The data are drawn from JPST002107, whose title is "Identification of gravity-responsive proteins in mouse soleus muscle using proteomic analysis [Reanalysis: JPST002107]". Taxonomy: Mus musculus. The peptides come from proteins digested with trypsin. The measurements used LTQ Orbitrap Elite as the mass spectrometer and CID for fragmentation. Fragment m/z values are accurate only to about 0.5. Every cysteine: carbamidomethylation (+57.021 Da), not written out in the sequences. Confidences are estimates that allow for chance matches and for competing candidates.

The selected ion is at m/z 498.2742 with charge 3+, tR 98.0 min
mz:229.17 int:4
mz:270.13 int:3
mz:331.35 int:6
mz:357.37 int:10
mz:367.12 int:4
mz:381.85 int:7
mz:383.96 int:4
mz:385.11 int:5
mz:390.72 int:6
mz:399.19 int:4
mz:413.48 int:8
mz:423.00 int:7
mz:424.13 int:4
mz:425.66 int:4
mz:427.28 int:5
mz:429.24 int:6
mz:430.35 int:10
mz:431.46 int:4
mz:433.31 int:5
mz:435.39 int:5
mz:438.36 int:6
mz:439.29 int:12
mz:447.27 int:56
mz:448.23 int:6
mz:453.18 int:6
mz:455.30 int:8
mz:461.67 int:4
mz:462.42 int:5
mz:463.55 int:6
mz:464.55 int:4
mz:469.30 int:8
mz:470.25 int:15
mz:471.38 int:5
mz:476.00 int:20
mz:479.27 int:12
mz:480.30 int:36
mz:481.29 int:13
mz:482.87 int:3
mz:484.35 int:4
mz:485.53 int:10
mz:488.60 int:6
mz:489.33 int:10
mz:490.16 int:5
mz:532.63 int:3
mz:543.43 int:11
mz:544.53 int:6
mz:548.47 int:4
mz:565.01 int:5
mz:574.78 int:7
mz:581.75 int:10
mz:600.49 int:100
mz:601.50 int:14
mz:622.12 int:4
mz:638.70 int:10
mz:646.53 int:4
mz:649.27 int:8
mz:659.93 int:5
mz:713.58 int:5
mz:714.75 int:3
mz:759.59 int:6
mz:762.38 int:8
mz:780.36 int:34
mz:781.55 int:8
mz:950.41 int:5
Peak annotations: [(331.35, "y3 +LAK"), (430.35, "y4 +V"), (543.43, "y5 +I"), (600.49, "y6 +G"), (713.58, "y7 +L"), (357.37, "y7(2+)"), (423.00, "y8(2+) +M"), (480.30, "y9(2+) +D"), (649.27, "b6"), (780.36, "b7 +M"), (390.72, "b7(2+)"), (447.27, "b8(2+) +L"), (950.41, "b9 +G"), (476.00, "b9(2+)"), (581.75, "b11(2+) +IV"), (638.70, "b12(2+) +L"), (762.38, "b7-H2O"), (431.46, "y4 iso1"), (601.50, "y6 iso1"), (781.55, "b7 iso1")]
Suggested sequence: YSSPVDMLGIVLAK
Chance of being right: 99%
Alternatives: none
Monoisotopic mass: 1491.8007 Da | Intensity explained: 58% | Protein's organism: Mus musculus | Precursor neutral mass: 1491.801 Da